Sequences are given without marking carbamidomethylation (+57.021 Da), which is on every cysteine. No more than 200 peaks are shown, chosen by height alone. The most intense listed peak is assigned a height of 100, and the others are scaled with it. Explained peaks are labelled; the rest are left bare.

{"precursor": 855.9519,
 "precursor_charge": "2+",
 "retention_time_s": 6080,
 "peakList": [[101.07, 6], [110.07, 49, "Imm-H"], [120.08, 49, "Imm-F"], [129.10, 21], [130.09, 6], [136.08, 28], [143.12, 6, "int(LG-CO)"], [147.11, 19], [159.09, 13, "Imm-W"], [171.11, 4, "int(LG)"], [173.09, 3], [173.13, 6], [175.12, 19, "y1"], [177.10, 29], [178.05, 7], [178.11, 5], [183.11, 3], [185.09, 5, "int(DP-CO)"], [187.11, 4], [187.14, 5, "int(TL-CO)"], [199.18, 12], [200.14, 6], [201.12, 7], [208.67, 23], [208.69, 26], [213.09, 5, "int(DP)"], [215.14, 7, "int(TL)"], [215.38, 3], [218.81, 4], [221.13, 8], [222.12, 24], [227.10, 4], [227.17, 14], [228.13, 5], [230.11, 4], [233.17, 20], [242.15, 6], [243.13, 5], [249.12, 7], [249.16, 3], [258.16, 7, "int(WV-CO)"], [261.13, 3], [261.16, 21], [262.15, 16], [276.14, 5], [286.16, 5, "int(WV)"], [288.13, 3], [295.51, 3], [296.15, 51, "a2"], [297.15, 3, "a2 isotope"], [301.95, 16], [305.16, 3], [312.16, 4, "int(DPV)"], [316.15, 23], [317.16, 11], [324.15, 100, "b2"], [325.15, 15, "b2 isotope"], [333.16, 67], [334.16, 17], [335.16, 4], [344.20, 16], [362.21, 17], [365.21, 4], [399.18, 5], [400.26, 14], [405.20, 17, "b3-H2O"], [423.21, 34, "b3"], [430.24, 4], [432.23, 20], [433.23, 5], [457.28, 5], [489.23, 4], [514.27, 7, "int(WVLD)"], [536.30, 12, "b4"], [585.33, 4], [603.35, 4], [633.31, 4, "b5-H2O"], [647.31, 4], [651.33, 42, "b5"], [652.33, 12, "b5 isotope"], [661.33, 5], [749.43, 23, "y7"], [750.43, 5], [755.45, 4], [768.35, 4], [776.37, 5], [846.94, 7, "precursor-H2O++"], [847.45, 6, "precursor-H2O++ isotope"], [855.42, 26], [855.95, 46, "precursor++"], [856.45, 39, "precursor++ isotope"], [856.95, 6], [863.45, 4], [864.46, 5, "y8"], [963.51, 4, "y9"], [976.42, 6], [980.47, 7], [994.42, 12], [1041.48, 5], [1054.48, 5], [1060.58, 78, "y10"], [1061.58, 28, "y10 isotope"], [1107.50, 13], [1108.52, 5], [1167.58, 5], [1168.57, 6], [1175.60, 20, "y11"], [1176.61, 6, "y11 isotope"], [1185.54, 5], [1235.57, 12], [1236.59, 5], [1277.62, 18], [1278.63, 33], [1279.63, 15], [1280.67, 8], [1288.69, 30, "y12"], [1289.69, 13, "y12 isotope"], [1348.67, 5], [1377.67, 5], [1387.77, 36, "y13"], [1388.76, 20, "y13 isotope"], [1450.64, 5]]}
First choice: HWVLDPVDGTLGFVR
Confidence: 0.99
Modifications: none; Chemical formula: C80H119N21O21; Calculated mass: 1709.8889 Da; Matched intensity: 50%; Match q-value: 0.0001

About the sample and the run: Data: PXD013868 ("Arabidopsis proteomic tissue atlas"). Species sampled: Arabidopsis thaliana. Sample conditions: strain: Columbia-0; genotype: wild type. Protease for the digest: trypsin. The spectra come from Q Exactive HF, and fragmentation was by HCD.